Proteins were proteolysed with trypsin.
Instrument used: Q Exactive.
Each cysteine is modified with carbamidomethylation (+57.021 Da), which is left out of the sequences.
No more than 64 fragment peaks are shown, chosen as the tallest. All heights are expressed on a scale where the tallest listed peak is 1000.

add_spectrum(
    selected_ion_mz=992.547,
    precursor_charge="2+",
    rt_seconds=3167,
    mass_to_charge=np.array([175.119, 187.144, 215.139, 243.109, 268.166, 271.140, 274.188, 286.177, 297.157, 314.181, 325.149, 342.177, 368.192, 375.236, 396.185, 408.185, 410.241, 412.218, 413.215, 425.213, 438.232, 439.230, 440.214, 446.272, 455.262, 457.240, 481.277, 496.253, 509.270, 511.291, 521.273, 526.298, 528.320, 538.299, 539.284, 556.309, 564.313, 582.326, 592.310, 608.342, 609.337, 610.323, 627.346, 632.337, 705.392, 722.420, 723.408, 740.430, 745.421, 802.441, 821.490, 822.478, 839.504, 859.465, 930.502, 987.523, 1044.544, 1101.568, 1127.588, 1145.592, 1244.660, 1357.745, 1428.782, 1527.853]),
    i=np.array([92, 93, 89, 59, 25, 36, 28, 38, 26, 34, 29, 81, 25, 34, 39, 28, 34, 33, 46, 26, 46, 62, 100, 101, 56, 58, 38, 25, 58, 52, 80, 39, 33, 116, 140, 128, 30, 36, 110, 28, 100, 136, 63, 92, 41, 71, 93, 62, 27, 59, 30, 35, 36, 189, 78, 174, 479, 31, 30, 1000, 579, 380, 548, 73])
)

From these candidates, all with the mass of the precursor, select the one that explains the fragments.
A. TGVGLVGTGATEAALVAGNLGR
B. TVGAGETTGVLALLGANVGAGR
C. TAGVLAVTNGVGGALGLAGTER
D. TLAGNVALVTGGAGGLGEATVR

Answer: D (TLAGNVALVTGGAGGLGEATVR). The counts of b and y ions that match are 1 for A, 1 for B, 1 for C and 23 for D.

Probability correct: 0.99
Peak assignments: y1 175.12; y2 274.19; y3 375.24; y4 446.27; y6 632.34; y7 745.42; y8 802.44; y9 859.47; y10 930.50; y11 987.52; y12 1044.54; y13 1145.59; y14 1244.66; y15 1357.75; y16 1428.78; y17 1527.85; b2 215.14; b3 286.18; b5 457.24; b6 556.31; b7 627.35; b8 740.43; b9 839.50; y13-H2O 1127.59; b3-H2O 268.17; b5-H2O 439.23; b5-NH3 440.21; b6-H2O 538.30; b6-NH3 539.28; b7-H2O 609.34; b7-NH3 610.32; b8-H2O 722.42; b8-NH3 723.41; b9-H2O 821.49; b9-NH3 822.48; a2 187.14; int(AGN) 243.11; int(GNV) 271.14; int(AGNV) 342.18